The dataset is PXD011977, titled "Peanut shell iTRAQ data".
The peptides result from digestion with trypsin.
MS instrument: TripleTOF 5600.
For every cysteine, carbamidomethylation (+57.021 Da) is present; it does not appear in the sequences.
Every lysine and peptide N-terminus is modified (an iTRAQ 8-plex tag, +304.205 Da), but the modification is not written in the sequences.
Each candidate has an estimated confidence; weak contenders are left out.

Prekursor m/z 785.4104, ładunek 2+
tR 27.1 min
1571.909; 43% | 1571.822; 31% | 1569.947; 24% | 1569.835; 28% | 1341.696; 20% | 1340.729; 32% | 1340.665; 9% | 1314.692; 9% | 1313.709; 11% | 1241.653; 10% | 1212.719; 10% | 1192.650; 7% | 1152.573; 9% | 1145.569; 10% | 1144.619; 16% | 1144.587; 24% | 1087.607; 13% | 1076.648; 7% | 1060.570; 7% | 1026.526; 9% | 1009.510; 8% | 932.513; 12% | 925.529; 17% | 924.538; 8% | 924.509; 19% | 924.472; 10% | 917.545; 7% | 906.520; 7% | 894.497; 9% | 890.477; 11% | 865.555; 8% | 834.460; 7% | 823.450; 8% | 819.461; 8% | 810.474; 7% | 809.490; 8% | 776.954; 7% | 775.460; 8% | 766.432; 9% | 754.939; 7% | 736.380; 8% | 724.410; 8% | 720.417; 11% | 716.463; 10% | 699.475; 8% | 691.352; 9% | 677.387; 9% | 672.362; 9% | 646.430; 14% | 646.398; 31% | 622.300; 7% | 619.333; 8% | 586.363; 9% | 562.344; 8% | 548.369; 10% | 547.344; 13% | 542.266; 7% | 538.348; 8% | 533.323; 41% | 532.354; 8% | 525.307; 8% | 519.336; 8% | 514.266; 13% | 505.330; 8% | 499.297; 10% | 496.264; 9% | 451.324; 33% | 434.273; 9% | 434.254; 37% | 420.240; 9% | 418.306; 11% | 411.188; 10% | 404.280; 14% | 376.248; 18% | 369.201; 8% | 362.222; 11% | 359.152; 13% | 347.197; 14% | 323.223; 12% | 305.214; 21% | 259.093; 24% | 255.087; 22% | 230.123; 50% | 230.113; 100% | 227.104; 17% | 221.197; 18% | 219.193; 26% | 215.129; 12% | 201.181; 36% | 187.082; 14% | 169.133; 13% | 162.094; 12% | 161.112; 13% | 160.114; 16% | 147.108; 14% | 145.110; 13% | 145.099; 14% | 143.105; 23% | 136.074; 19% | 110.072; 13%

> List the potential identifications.
EVIYDYGPVPN, near certain, 98%

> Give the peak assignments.
| m/z | ion |
|---|---|
| 230.113 | y2 |
| 533.323 | b2 |
| 434.254 | b1 |
| 1340.729 | b9 |
| 646.398 | b3 |
| 1144.587 | b7 |
| 305.214 | intact tag |
| 136.074 | immonium Y |
| 924.509 | b5 |
| 1241.653 | b8 |
| 505.330 | a2 |

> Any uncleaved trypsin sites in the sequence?
It has none.

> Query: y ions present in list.
y2.

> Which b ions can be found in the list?
b1, b2, b3, b5, b7, b8 and b9.

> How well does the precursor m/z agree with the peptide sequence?
The theoretical value, m/z 785.4087, yields a relative error of +2.1 ppm.